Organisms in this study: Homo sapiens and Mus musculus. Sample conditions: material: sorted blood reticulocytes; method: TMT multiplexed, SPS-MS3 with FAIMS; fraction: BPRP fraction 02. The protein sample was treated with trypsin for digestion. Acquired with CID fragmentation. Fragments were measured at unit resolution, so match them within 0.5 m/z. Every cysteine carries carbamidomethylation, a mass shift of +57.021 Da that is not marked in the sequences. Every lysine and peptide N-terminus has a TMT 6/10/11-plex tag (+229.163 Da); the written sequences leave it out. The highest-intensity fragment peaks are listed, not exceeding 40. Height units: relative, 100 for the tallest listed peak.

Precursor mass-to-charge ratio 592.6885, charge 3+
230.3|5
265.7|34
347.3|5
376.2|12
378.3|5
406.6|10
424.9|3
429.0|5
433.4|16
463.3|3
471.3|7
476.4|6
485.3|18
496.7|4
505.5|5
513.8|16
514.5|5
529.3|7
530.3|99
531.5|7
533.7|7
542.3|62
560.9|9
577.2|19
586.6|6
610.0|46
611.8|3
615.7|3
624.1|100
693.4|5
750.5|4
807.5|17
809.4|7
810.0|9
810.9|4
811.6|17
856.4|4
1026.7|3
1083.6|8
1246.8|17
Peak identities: 376.2 is y1; 433.4 is y2; 530.3 is y3; 265.7 is y3^2; 693.4 is y4; 347.3 is y4^2; 750.5 is y5; 807.5 is y6; 378.3 is b4^2; 856.4 is b5; 429.0 is b5^2; 485.3 is b6^2; 1026.7 is b7; 513.8 is b7^2; 1083.6 is b8; 542.3 is b8^2; 1246.8 is b9; 624.1 is b9^2; 476.4 is b6-H2O^2; 531.5 is y3 isotope
Putative IDs:
1. RQLQTLGGYPGK - secure
PTMs: only the fixed ones
Molecular formula: C74[13C]8H136N20[15N]2O21
Mass error: -1.3 ppm
Share of listed intensity explained: 71%
Neutral mass: 1775.044 Da